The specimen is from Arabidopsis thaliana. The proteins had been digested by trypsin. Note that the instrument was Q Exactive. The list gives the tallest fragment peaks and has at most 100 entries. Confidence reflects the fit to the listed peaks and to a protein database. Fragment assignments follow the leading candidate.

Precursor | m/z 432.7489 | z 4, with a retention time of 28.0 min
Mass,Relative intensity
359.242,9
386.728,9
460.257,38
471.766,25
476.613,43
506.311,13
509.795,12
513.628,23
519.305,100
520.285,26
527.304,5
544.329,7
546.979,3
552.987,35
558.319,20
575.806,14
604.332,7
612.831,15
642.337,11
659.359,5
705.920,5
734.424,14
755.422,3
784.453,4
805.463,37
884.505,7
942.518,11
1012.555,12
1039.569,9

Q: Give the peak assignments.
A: y5 = 544.33; y6 = 659.36; y7++ = 386.73; y8++ = 460.26; y9++ = 509.80; y10++ = 558.32; y13+++ = 476.61; y14+++ = 519.31; y15+++ = 552.99; y5-NH3 = 527.30; y6-NH3 = 642.34; y7-NH3 = 755.42; b12-NH3++ = 612.83

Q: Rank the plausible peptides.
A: ATQGRVPVFLDGGVRR
Posterior probability: 99%

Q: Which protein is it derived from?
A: Glycolate oxidase 2 (GLO2, Q9LRS0), residues 275 to 290; it is shared, with other genes numbering 3.

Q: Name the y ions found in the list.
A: y5, y6, y7, y8, y9, y10, y13, y14 and y15.

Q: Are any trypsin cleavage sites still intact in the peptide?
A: 2 missed, following R5 and R15.